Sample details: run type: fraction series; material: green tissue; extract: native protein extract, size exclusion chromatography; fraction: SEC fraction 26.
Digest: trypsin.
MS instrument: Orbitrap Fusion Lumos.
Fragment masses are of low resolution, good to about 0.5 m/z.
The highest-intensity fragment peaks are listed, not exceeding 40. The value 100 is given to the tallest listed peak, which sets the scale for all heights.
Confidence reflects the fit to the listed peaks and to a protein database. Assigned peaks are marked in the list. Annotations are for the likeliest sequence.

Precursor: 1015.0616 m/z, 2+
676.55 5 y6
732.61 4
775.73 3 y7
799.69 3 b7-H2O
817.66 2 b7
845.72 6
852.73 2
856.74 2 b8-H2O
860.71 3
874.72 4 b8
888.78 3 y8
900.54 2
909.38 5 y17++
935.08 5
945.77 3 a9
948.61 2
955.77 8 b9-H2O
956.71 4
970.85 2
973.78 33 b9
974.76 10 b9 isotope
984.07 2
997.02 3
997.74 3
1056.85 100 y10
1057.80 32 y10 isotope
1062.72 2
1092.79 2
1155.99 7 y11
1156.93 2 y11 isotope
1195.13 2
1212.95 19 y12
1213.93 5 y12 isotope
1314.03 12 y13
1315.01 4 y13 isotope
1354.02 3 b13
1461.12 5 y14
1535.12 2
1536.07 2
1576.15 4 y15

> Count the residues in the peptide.
The peptide has 19 residues.

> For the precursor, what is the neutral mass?
A neutral mass of 2028.109 Da follows from (m/z − 1.00728) × 2.

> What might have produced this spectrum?
VILQDFTGVPALVDLAAMR
Reliability: very strong, 99%

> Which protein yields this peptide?
Aconitate hydratase (SELMODRAFT_444572, D8SB74), residues 137 to 155; the same sequence is also encoded elsewhere (other genes: 1).

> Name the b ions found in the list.
b7, b8, b9 and b13.